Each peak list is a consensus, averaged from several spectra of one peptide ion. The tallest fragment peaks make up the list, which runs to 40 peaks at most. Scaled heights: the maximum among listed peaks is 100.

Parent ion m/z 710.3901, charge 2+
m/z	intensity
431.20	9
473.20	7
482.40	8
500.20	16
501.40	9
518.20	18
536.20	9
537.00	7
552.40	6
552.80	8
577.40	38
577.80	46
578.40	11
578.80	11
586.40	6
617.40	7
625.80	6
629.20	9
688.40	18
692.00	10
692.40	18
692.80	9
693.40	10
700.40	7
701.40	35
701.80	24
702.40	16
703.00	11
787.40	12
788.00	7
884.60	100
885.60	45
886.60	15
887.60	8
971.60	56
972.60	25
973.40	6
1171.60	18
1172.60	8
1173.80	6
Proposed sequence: FTSLSPVAEDLLK (0.99)
Modified residues: none
Matched intensity: 58%
Cleavages seen: 6 of 12
Residues the ladder does not order: F1-T2, S3-L4, E9-K13
Identified fragments: 431.20: b4-H2O, 518.20: b5-H2O, 536.20: b5, 577.40: y11-H2O^2, 586.40: y11^2, 617.40: y5, 688.40: y6, 701.40: parent-H2O^2, 787.40: y7, 884.60: y8, 885.60: y8+i, 971.60: y9, 972.60: y9+i, 1171.60: y11, 1172.60: y11+i

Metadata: The sample is from Danio rerio. How were the ions fragmented? By CID. Expect fragment mass errors of up to 0.5 m/z.